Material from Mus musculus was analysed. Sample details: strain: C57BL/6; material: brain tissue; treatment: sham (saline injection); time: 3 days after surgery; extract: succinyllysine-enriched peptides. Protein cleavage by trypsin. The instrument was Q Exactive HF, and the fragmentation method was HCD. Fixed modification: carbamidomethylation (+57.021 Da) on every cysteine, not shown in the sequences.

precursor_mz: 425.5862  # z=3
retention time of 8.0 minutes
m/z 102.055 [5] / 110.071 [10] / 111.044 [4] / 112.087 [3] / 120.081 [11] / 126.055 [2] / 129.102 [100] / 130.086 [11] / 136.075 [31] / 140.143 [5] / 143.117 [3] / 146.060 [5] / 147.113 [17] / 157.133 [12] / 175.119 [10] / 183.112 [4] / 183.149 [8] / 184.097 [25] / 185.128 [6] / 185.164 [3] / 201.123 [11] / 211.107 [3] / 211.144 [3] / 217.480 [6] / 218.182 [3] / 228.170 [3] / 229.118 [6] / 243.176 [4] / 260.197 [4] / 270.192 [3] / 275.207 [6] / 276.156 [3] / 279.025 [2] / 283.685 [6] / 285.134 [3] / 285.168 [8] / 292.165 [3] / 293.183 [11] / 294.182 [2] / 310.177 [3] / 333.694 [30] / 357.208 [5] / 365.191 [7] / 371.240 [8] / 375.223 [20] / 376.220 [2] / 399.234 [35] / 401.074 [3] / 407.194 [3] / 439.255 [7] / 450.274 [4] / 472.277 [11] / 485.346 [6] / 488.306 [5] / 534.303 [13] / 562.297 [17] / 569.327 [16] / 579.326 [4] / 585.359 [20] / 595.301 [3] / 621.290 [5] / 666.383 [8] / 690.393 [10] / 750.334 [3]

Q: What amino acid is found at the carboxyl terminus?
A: K = lysine.

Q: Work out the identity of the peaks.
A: 147.113 -> y1 +K; 375.223 -> y2 +K(succ); 488.306 -> y3 +I; 585.359 -> y4 +P; 293.183 -> y4^2; 270.192 -> b2 +RL; 399.234 -> b3 +E; 562.297 -> b4 +Y; 690.393 -> b5 +K; 129.102 -> y1-H2O; 130.086 -> y1-NH3; 371.240 -> a3; 534.303 -> a4; 439.255 -> internal-PIK(succ); 102.055 -> immonium E; 112.087 -> immonium R-NH3; 136.075 -> immonium Y

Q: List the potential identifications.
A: {"RLEYKPIK(succ)K": 0.99}